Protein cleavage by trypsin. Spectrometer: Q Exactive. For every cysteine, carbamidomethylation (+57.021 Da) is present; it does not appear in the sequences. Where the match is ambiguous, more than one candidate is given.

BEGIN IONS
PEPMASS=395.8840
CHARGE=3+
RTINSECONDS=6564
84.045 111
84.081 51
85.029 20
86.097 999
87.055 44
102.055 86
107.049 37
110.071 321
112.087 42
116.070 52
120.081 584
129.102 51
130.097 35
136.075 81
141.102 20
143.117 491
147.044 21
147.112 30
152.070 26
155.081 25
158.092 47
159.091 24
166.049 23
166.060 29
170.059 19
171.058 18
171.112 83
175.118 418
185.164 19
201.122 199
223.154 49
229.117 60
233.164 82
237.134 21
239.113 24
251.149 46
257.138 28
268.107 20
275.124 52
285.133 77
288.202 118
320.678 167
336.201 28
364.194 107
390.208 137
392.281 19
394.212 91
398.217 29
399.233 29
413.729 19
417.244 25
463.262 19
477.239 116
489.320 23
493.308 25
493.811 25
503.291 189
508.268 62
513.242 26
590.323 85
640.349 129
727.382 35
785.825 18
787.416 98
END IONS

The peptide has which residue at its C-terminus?
The residue is arginine (R).

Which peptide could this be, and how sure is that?
GLDIFHISQR
Conf.: high

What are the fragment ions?
immonium Q-NH3 = 84.045, immonium L/I = 86.097, immonium H = 110.071, immonium R-NH3 = 112.087, immonium F = 120.081, a2 = 143.117, y1-NH3 = 158.092, b2 = 171.112, y1 = 175.118, int. IS = 201.122, int. HI-CO = 223.154, int. LD = 229.117, int. HI = 251.149, int. FH-CO = 257.138, int. FH = 285.133, y5^2 = 320.678, y3 = 390.208, y6^2 = 394.212, int. IFH = 398.217, y4 = 503.291, y8^2 = 508.268, int. DIFH = 513.242, y5 = 640.349, y6 = 787.416

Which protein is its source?
Nuclear pore complex protein Nup93 (NUP93, A0A671V5B0), residues 68 to 77.